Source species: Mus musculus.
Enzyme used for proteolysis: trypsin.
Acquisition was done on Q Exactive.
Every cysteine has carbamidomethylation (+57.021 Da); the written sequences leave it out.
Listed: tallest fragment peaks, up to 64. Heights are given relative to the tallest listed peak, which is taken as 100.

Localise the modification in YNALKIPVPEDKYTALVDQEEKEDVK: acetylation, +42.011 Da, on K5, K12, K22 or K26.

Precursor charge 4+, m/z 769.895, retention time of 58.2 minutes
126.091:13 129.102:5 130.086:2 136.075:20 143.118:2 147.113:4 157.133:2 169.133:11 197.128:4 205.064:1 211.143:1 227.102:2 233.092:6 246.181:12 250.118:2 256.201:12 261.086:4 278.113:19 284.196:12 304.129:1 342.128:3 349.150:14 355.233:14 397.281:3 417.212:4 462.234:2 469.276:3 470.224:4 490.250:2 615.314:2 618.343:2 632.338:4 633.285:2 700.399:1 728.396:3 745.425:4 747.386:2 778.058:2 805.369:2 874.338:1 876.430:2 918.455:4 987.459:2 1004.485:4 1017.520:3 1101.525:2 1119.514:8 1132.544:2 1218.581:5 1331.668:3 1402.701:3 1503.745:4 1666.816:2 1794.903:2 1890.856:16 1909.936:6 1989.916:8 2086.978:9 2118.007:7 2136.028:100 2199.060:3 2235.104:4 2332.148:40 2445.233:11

What is seen for y18+ at 2136.028, y20+ at 2332.148 and y21+ at 2445.233 fits K5 and does not fit K12. Localization to K5 is in line with y18+ at 2136.028, y20+ at 2332.148 and y21+ at 2445.233; localization to K22 is not. Putting the modification on K5 matches y2+ at 246.181, y18+ at 2136.028 and y20+ at 2332.148; putting it on K26 does not. It is on K5, making the peptide YNALK[Acetyl]IPVPEDKYTALVDQEEKEDVK.

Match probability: 99%
Peak annotations:
| m/z | ion |
|---|---|
| 147.113 | y1+ +K |
| 246.181 | y2+ +V |
| 490.250 | y4+ +ED |
| 618.343 | y5+ +K |
| 747.386 | y6+ +E |
| 876.430 | y7+ +E |
| 1004.485 | y8+ +Q |
| 1119.514 | y9+ +D |
| 1218.581 | y10+ +V |
| 1331.668 | y11+ +L |
| 1402.701 | y12+ +A |
| 1503.745 | y13+ +T |
| 1666.816 | y14+ +Y |
| 1794.903 | y15+ +K |
| 1909.936 | y16+ +D |
| 2136.028 | y18+ +PE |
| 2235.104 | y19+ +V |
| 2332.148 | y20+ +P |
| 778.058 | y20+++ |
| 2445.233 | y21+ +I |
| 278.113 | b2+ +YN |
| 349.150 | b3+ +A |
| 462.234 | b4+ +L |
| 632.338 | b5+ +K[Acetyl] |
| 745.425 | b6+ +I |
| 129.102 | y1-H2O+ |
| 130.086 | y1-NH3+ |
| 987.459 | y8-NH3+ |
| 2118.007 | y18-H2O+ |
| 261.086 | b2-NH3+ |
| 615.314 | b5-NH3+ |
| 728.396 | b6-NH3+ |
| 250.118 | a2+ |
| 169.133 | int(PV-CO) |
| 197.128 | int(PV) |
| 211.143 | int(IP) |
| 227.102 | int(PE) |
| 256.201 | int(LK[Acetyl]-CO) |
| 284.196 | int(LK[Acetyl]) |
| 342.128 | int(PED) |
| 355.233 | int(ALK[Acetyl]) |
| 397.281 | int(LK[Acetyl]I) |
| 469.276 | int(NALK[Acetyl]) |
| 470.224 | int(PEDK) |
| 633.285 | int(PEDKY) |
| 126.091 | Imm-K(ac)-NH3 |
| 136.075 | Imm-Y |
| 143.118 | Imm-K(ac) |